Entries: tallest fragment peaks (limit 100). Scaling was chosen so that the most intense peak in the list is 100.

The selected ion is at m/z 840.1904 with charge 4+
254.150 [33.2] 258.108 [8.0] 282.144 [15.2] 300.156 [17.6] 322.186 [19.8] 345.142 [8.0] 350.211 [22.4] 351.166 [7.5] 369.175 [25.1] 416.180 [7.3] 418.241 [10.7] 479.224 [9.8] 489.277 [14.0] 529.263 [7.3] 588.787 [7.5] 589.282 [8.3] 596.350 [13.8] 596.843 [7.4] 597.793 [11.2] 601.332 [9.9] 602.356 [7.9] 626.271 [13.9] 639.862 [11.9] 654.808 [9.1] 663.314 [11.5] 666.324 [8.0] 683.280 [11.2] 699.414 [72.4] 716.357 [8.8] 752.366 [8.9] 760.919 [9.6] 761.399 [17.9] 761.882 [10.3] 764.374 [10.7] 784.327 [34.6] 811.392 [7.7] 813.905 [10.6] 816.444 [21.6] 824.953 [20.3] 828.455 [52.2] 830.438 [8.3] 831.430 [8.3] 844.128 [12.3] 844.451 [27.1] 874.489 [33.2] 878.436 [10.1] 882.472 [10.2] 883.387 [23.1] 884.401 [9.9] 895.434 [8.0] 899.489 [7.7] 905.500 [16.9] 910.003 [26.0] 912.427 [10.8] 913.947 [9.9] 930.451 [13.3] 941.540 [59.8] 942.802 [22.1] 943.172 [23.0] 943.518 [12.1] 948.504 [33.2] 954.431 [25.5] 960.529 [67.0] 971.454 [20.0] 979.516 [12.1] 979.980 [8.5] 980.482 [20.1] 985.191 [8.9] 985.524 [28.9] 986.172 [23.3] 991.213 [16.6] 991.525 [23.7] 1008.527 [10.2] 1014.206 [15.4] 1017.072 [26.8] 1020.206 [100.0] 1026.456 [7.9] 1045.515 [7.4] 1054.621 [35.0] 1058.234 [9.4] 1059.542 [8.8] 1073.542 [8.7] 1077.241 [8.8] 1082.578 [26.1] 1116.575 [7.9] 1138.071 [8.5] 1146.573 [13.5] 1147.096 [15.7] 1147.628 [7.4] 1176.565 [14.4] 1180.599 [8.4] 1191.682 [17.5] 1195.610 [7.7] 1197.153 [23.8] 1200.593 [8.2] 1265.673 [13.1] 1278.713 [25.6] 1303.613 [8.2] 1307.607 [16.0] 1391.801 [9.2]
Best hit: EGISQEALHTQMLTAVQEISHLIEPLATAAR
Chance of being right: 99%
PTMs: none
Elemental formula: C145H241N41O48S
Monoisotopic mass: 3356.7398 Da
Share of listed intensity explained: 56%
Bonds covered: 22 of 30
Protein match: Talin 1 (Tln1, A0A8C2QN44)
Residues: 1691-1721
Neutral mass: 3356.732 Da
Stretches of unproven order: E1-I3, S4-Q5, A7-L8, T10-Q11, T28-R31
Identified fragments:
- y28^3, 1020.206
- y7, 699.414
- y18^2, 960.529
- y9, 941.540
- y8, 828.455
- y10, 1054.621
- y16^2, 874.489
- y26^3, 948.504
- y19^2, 1017.072
- y20^2, 1082.578
- y17^2, 910.003
- y12, 1278.713
- b4-18, 369.175
- y22^2, 1197.153
- y7^2, 350.211
- y15-17^2, 816.444
- y15^2, 824.953
- int ALH, 322.186
- b3, 300.156
- y11, 1191.682
- y25^3, 905.500
- b12-18, 1307.607
- b3-18, 282.144
- b11-18, 1176.565
- y5, 489.277
- b6-18, 626.271
- y11^2, 596.350
- y23^3, 844.128
- y12^2, 639.862
- b12^2, 663.314
- b11^2, 597.793
- y4, 418.241
- y14^2, 760.919
- y13, 1391.801
- b11-17^2, 589.282
- b22-17^2, 1200.593
- int SQE, 345.142
- int QE, 258.108
- y6, 602.356
- b8-17, 811.392
- b11-18^2, 588.787
- int SQEA, 416.180

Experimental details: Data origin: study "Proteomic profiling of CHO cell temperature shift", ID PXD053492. Biological source: Cricetulus griseus. Sample details: strain: CHO-K1 (monoclonal antibody producing); material: cells; medium: SFM-II; treatment: temperature shift to 31 °C. Protease: trypsin. Measured on Orbitrap Eclipse (HCD).